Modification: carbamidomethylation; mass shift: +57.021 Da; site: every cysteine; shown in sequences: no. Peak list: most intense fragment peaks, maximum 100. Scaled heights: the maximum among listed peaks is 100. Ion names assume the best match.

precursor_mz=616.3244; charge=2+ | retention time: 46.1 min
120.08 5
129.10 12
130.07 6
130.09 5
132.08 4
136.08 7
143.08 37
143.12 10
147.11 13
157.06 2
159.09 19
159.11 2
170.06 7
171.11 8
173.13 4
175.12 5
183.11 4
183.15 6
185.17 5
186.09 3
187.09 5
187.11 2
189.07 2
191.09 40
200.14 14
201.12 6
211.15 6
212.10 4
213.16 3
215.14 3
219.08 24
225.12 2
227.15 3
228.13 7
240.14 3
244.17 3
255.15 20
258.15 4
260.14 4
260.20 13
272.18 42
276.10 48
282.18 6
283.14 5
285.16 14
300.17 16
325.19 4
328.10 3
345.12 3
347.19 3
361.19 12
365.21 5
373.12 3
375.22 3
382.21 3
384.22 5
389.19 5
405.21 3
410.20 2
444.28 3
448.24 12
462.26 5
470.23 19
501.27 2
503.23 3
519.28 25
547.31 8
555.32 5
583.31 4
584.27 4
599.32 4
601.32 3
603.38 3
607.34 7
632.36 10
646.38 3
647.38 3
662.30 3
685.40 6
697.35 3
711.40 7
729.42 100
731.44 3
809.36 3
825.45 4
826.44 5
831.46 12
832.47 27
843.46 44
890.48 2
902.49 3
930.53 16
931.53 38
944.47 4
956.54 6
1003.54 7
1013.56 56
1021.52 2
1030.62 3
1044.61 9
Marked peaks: [(729.42, "y7"), (1013.56, "y10"), (276.10, "b3"), (843.46, "y8"), (191.09, "a2"), (519.28, "y5"), (219.08, "b2"), (470.23, "int(PLGSD)"), (285.16, "int(GLN)"), (147.11, "y1"), (260.20, "y2"), (129.10, "y1-H2O"), (361.19, "a4"), (632.36, "y6"), (143.12, "int(GL-CO)"), (171.11, "int(GL)"), (228.13, "int(LN)"), (711.40, "y7-H2O"), (183.15, "int(PL-CO)"), (211.15, "int(PL)"), (956.54, "y9"), (389.19, "b4"), (365.21, "y7++"), (462.26, "y4"), (130.09, "y1-NH3"), (826.44, "y8-NH3"), (258.15, "int(LGS)"), (325.19, "b4-CH4SO"), (825.45, "y8-H2O"), (583.31, "int(PLGSDL)"), (212.10, "b3-CH4SO"), (503.23, "b5"), (240.14, "int(LGS-H2O)"), (382.21, "int(GLNP)"), (375.22, "y3"), (501.27, "y5-H2O")]
Peptide: AM(+15.99)GLNPLGSDLK
Confidence in the match: high, 99%
Lower-ranked matches: none close
Chemical formula: C52H90N14O18S
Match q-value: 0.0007
Observed mass: 1230.634 Da

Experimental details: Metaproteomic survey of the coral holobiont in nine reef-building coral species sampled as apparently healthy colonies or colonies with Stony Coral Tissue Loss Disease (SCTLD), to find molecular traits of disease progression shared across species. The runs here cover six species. Sample details: organism: Colpophyllia natans; material: coral nubbin (tissue with skeleton). Proteolysis: trypsin. The peptides were measured on Orbitrap Fusion Lumos.